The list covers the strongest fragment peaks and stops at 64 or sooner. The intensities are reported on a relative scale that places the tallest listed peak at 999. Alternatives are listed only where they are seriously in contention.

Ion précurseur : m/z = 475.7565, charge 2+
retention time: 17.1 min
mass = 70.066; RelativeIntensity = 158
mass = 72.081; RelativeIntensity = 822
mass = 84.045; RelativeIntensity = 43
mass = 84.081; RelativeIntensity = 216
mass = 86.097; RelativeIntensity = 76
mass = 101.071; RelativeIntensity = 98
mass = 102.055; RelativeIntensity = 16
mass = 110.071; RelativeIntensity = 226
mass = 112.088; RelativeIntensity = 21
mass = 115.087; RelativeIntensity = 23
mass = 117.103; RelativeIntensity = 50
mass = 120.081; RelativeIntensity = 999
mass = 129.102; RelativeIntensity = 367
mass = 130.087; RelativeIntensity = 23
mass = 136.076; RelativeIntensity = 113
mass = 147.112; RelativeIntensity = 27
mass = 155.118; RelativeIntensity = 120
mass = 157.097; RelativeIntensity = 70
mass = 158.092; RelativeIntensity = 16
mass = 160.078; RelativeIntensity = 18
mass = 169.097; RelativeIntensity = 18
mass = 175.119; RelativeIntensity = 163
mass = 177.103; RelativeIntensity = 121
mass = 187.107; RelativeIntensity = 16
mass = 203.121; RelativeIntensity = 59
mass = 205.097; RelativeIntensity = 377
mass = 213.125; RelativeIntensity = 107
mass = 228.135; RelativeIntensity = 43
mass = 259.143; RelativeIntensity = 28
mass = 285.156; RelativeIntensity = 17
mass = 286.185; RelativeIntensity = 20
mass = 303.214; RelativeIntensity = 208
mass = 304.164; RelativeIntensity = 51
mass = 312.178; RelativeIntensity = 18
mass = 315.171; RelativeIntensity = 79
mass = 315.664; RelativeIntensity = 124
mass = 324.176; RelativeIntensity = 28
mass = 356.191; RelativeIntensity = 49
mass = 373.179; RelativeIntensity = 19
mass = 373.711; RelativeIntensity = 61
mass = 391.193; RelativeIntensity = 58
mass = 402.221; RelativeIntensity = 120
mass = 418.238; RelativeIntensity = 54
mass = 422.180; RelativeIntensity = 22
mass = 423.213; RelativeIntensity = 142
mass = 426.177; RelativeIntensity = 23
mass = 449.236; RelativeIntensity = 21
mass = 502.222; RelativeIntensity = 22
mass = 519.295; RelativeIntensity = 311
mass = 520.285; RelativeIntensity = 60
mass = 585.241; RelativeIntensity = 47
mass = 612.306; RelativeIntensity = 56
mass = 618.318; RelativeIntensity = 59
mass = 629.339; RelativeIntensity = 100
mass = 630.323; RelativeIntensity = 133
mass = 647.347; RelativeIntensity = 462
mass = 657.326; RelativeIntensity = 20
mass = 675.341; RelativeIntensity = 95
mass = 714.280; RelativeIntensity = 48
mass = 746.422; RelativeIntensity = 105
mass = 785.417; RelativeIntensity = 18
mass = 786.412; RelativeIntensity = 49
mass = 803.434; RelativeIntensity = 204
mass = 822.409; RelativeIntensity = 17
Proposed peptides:
* FGVQTDRK: confident
Modifications: none
Monoisotopic mass: 949.4981 Da
Error: +0.3 ppm
Share of listed intensity explained: 73%
Bond coverage: 7 of 7
Protein match: SH3 domain-containing protein (DPMN_053026, A0A9D4CMY5)
Species: Dreissena polymorpha
Observed mass: 949.498 Da
Labelled peaks:
| m/z | ion |
|---|---|
| 147.112 | y1 |
| 303.214 | y2 |
| 418.238 | y3 |
| 519.295 | y4 |
| 647.347 | y5 |
| 324.176 | y5^2 |
| 746.422 | y6 |
| 373.711 | y6^2 |
| 803.434 | y7 |
| 402.221 | y7^2 |
| 205.097 | b2 |
| 304.164 | b3 |
| 129.102 | y1-H2O |
| 130.087 | y1-NH3 |
| 286.185 | y2-NH3 |
| 629.339 | y5-H2O |
| 630.323 | y5-NH3 |
| 315.171 | y5-H2O^2 |
| 315.664 | y5-NH3^2 |
| 785.417 | y7-H2O |
| 786.412 | y7-NH3 |
| 177.103 | a2 |
| 157.097 | internal GV |
| 228.135 | internal VQ |
| 285.156 | internal GVQ |
| 373.179 | internal TDR |
| 72.081 | imm(V) |
| 84.045 | imm(Q-NH3) |
| 84.081 | imm(K-NH3) |
| 101.071 | imm(Q) |
| 112.088 | imm(R-NH3) |
| 120.081 | imm(F) |

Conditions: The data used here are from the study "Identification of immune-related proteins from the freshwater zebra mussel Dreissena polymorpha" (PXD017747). The sample material stems from Dreissena polymorpha. Digestion protease: trypsin. Instrument = Q Exactive HF.